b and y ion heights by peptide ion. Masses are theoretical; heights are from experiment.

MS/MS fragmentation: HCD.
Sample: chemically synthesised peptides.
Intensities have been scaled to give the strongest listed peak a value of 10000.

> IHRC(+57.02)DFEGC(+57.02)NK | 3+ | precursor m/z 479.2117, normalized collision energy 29
147.1128|1700 y1;251.1503|1400 b2;261.1557|1000 y2;284.1447|200 b4++;341.6581|4099 b5++;415.1923|1200 b6++;421.1864|300 y3;478.2079|3401 y4;508.2244|1100 b8++;588.2397|300 b9++;
593.2424|5498 y9++;607.2504|1700 y5;645.2612|300 b10++;661.7719|10000 y10++;682.3090|1100 b5;829.3774|400 b6;958.4200|200 b7;1015.4414|400 b8

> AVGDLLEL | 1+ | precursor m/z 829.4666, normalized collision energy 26
171.1128|600 b2;228.1343|200 b3;261.1445|700 y2;343.1612|3899 b4;374.2286|1100 y3;456.2453|7700 b5;487.3126|700 y4;569.3293|10000 b6;659.3610|800 y6;698.3719|7202 b7;
758.4294|200 y7

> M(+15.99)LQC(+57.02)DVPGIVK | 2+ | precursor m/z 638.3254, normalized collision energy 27
147.1128|1300 y1;246.1812|2600 y2;261.1267|3899 b2;389.1853|3601 b3;416.2867|600 y4;444.2364|100 y8++;508.2657|2000 y9++;513.3395|10000 y5;549.2159|600 b4;564.8077|400 y10++;
612.4079|2000 y6;664.2429|900 b5;727.4349|2400 y7;763.3113|2100 b6;887.4655|8301 y8;917.3856|200 b8;1015.5241|6499 y9;1030.4696|700 b9;1128.6082|1000 y10

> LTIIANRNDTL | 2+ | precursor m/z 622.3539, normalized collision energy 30
132.1019|1100 y1;215.1390|4299 b2;233.1496|800 y2;328.2231|1300 b3;441.3072|400 b4;458.7460|300 y8++;515.2880|400 y9++;556.8066|300 b10++;565.8118|200 y10++;618.3206|600 y5;
732.3635|3101 y6;782.4883|200 b7;803.4006|10000 y7;896.5312|200 b8;916.4847|7700 y8;1011.5582|1100 b9;1029.5687|3899 y9;1112.6058|500 b10;1130.6165|1100 y10

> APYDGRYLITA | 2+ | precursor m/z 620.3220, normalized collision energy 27
169.0972|2700 b2;191.1026|9600 y2;304.1867|900 y3;332.1605|700 b3;412.1903|200 b7++;417.2708|100 y4;447.1874|800 b4;468.7323|4399 b8++;525.2744|4099 b9++;536.2771|300 y9++;
575.7982|4299 b10++;584.8035|9199 y10++;660.3100|300 b6;736.4352|100 y6;793.4567|2200 y7;823.3734|500 b7;908.4836|4500 y8;936.4574|5601 b8;1049.5415|10000 b9;1071.5470|7202 y9;
1150.5891|200 b10;1168.5997|600 y10

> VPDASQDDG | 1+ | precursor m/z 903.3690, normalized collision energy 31
197.1284|2100 b2;312.1554|3601 b3;383.1925|4600 b4;434.1518|1500 y4;470.2245|3401 b5;521.1838|1801 y5;592.2209|1100 y6;598.2831|3201 b6;707.2479|700 y7;713.3101|4800 b7;
804.3006|10000 y8;828.3370|3999 b8

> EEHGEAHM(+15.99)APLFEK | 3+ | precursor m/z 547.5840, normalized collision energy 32
147.1128|6885 y1;259.0925|984 b2;276.1554|2788 y2;317.1840|1639 y5++;395.6594|4917 b7++;396.1514|3442 b3;423.2238|3606 y3;426.2202|492 y7++;453.1729|492 b4;469.1771|2952 b8++;
494.7497|1311 y8++;504.6956|4753 b9++;530.2682|1968 y9++;536.3079|820 y4;553.2220|1639 b10++;582.2155|1147 b5;594.7896|492 y10++;609.7640|2952 b11++;623.3002|5737 y11++;633.3607|10000 y5;
653.2526|2131 b6;683.2982|1147 b12++;691.8297|3936 y12++;704.3978|6392 y6;747.8195|656 b13++;790.3115|984 b7;851.4332|3115 y7;937.3469|328 b8;988.4921|164 y8;1008.3840|984 b9;
1218.5208|164 b11

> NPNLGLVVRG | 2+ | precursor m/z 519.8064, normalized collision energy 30
212.1030|3501 b2;232.1404|600 y2;326.1459|1600 b3;331.2088|1700 y3;430.2773|3201 y4;439.2299|900 b4;462.7849|4199 y9++;543.3613|1300 y5;600.3828|10000 y6;713.4669|5000 y7;
827.5098|2100 y8

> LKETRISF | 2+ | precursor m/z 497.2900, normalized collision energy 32
166.0863|1100 y1;242.1863|600 b2;253.1183|300 y2;371.2289|400 b3;440.7480|2900 y7++;522.3035|200 y4;623.3511|2900 y5;752.3937|10000 y6;880.4887|900 y7

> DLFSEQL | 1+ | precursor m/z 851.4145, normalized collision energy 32
132.1019|500 y1;229.1183|10000 b2;260.1605|4399 y2;376.1867|5698 b3;463.2187|1700 b4;592.2613|900 b5;623.3035|400 y5